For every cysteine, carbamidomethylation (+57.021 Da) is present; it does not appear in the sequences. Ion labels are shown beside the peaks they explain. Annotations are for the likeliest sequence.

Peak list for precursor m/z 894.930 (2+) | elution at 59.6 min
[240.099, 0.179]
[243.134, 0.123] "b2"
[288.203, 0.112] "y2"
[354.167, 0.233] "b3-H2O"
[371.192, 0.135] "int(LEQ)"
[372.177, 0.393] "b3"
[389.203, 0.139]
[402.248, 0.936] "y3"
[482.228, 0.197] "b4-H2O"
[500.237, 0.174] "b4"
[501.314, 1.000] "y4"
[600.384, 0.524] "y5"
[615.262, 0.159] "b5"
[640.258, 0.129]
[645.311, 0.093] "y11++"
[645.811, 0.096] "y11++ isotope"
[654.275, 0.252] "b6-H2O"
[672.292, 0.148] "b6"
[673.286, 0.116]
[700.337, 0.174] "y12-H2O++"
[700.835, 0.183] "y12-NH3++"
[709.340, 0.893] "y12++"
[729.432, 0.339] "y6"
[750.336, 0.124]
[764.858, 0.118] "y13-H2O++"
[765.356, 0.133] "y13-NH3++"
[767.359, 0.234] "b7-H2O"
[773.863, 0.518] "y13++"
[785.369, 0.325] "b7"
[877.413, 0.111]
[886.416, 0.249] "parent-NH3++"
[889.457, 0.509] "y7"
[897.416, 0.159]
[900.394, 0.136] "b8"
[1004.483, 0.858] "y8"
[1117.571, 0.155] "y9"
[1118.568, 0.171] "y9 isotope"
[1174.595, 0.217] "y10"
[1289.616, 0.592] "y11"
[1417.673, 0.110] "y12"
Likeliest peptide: ELEQS(fo)GIDCEVVNLR
ID confidence: 0.90
PTMs: formylation on S5; Molecular formula: C73H121N21O29S; Intensity explained: 92%; Cleavages seen: 12 of 14; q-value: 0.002; Stretches of unproven order: E1-L2, L14-R15

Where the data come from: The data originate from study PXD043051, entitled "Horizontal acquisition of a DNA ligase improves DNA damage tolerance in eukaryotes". Sample organism: Adineta vaga. Experimental condition: material: whole animal soluble protein extract. For digestion, trypsin was used. For these measurements the instrument was timsTOF Pro.